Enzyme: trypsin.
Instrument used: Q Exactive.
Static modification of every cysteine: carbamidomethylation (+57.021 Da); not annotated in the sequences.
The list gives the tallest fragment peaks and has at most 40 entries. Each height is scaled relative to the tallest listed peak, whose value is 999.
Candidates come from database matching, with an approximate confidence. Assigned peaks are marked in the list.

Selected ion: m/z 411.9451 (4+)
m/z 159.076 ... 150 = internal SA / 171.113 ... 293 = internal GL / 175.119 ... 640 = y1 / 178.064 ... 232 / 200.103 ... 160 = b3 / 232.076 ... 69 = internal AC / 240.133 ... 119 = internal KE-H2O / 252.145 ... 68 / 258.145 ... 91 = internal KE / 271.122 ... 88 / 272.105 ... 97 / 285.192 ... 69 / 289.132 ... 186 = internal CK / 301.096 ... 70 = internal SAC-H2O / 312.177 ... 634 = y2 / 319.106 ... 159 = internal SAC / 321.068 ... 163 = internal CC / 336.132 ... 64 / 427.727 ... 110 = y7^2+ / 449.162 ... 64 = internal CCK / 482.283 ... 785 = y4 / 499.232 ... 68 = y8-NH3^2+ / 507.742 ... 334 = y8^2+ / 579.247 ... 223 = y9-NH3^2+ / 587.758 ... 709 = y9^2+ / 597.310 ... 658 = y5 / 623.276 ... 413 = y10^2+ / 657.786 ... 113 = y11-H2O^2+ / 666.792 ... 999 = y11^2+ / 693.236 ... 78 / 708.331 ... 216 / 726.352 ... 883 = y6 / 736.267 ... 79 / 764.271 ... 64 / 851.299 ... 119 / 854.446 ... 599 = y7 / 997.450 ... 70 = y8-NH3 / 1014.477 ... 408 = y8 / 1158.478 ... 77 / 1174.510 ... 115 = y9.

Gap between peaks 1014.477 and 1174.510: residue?
The separation is 160.033, consistent with cysteine (C) with carbamidomethylation at residue mass 160.031.

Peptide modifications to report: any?
No.

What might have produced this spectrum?
AAGLSACCKEDAVHR [confident, 99%]

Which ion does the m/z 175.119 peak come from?
m/z 175.119: y1, the last residue (R), charge 1+.